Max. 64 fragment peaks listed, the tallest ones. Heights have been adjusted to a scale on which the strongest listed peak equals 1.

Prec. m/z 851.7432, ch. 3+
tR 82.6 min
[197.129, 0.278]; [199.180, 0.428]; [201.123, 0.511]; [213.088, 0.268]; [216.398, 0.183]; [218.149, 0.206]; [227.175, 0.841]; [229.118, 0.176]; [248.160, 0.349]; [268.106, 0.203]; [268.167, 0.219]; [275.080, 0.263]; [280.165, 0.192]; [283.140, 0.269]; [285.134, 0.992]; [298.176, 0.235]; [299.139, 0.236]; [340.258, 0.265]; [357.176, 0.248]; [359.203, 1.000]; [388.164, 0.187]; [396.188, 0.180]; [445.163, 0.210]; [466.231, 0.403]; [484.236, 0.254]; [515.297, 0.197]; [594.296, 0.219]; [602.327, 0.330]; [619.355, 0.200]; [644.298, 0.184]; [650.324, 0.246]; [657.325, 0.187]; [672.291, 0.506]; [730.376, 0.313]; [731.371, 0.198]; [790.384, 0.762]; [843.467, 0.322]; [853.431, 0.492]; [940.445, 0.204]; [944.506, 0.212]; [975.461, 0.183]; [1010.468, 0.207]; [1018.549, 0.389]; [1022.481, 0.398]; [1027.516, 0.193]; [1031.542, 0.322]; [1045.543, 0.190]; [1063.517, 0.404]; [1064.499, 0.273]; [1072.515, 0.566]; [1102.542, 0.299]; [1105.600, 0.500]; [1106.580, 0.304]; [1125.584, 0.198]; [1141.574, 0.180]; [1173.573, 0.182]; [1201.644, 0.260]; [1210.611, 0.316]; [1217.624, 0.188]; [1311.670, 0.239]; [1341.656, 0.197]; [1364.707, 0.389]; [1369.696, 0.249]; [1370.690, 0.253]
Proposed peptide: FHC(+57.02)NIPGLYYFAYHITVYM(+15.99)K (probable, 90%)
Modifications: carbamidomethylation on C3 and oxidation on M19
Monoisotopic mass: 2552.2021 Da
Share of listed intensity explained: 14%
Cleavages seen: 5 of 19
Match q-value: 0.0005
Precursor neutral mass: 2552.208 Da
Peak assignments: 285.13 b2, 445.16 b3, 644.30 a5, 657.33 y5, 672.29 b5, 843.47 y7-CH4SO, 940.45 b15-NH3++, 1141.57 y9

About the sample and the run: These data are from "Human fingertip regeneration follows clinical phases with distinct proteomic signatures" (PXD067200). This one is from Homo sapiens. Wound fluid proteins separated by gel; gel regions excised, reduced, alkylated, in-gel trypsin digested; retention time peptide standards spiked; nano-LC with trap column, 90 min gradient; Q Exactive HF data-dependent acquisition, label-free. Conditions of this sample: material: wound fluid; clinical group: fingertip amputation wound; treatment: silicone finger cap. The protein sample was treated with trypsin for digestion. MS/MS acquired on Q Exactive HF.